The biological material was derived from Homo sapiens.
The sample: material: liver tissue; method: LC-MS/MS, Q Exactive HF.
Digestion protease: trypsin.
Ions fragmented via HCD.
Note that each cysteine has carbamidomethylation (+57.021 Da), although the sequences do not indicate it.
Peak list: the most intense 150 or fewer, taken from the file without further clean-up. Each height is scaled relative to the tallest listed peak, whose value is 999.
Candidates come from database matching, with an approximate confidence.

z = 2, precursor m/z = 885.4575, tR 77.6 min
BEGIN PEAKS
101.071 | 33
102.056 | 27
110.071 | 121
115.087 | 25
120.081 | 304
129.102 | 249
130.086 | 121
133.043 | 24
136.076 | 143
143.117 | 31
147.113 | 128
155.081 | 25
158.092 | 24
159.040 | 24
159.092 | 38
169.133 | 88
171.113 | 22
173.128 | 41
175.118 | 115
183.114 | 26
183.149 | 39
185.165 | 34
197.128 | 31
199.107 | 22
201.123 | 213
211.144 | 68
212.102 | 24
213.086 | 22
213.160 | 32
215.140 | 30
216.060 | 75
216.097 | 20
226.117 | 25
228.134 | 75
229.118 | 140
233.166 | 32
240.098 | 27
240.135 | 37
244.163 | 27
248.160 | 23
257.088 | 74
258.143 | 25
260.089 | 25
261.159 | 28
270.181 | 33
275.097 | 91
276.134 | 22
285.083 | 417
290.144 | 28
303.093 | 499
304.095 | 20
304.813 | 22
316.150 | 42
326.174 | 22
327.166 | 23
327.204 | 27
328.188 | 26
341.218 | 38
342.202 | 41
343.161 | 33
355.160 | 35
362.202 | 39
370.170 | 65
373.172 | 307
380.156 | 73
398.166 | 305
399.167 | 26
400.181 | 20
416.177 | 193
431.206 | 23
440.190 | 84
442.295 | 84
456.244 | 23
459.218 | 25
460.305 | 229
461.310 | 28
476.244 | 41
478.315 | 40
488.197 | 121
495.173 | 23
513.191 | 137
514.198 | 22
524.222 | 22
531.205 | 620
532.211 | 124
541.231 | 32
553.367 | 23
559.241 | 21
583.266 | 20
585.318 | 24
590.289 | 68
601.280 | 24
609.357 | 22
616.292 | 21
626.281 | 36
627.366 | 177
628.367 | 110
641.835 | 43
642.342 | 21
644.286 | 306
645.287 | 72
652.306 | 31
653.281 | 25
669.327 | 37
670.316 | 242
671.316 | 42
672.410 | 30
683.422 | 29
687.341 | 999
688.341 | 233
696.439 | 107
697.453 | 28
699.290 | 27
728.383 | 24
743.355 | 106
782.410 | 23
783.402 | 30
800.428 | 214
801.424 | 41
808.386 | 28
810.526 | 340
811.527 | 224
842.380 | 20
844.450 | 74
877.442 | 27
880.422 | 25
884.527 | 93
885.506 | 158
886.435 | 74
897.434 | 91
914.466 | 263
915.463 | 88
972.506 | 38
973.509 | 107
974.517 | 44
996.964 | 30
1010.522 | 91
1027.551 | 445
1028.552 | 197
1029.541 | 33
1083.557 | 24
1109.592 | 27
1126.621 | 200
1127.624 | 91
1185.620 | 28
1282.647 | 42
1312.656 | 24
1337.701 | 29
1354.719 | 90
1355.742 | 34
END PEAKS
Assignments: y1 +K = 147.113; y2 +T = 248.160; y3 +N = 362.202; y4 +N = 476.244; y5 +N = 590.289; y6 +P = 687.341; y7 +L = 800.428; y8 +N = 914.466; y9 +I = 1027.551; y10 +V = 1126.621; y12 +DL = 1354.719; b1 +[Carbamyl]-D = 159.040; b2 +G = 216.060; b3 +S = 303.093; b4 +I = 416.177; b5 +D = 531.205; b6 +L = 644.286; b7 +V = 743.355; b10 +INL = 1083.557; y1-H2O = 129.102; y1-NH3 = 130.086; y4-NH3 = 459.218; y6-H2O = 669.327; y6-NH3 = 670.316; y7-H2O = 782.410; y7-NH3 = 783.402; y8-NH3 = 897.434; y9-NH3 = 1010.522; y10-NH3 = 1109.592; y12-NH3 = 1337.701; b3-H2O = 285.083; b4-H2O = 398.166; b5-H2O = 513.191; b6-H2O = 626.281; a3 = 275.097; a6 = 616.292; internal SI-CO = 173.128; internal SI-H2O = 183.114; internal LP-CO = 183.149; internal LV-CO = 185.165; internal SI = 201.123; internal LP = 211.144; internal PN = 212.102; internal LV = 213.160; internal NT = 216.097; internal IN = 228.134; internal ID = 229.118; internal GSI-H2O = 240.135; internal GSI = 258.143; internal SID = 316.150; internal VIN = 327.204; internal DLV = 328.188; internal INL = 341.218; internal IDL = 342.202; internal GSID = 373.172; internal PNNN = 440.190; b3 M+1 = 304.095; b4-H2O M+1 = 399.167; b5-H2O M+1 = 514.198; b5 M+1 = 532.211; b6 M+1 = 645.287; y6-NH3 M+1 = 671.316; y6 M+1 = 688.341; y7 M+1 = 801.424; y8 M+1 = 915.463; y9 M+1 = 1028.552; y10 M+1 = 1127.624
Suggested sequence: [Carbamyl]-DGSIDLVINLPNNNTK, 99%
Modifications: carbamylation on the N-terminus; Elemental formula: C74H124N22O28; Bonds covered: 15 of 15; Protein: Carbamoyl-phosphate synthase [ammonia], mitochondrial (CPS1, P31327); Organism: Homo sapiens; Neutral mass: 1768.900 Da; Order not fixed by the main ion series: none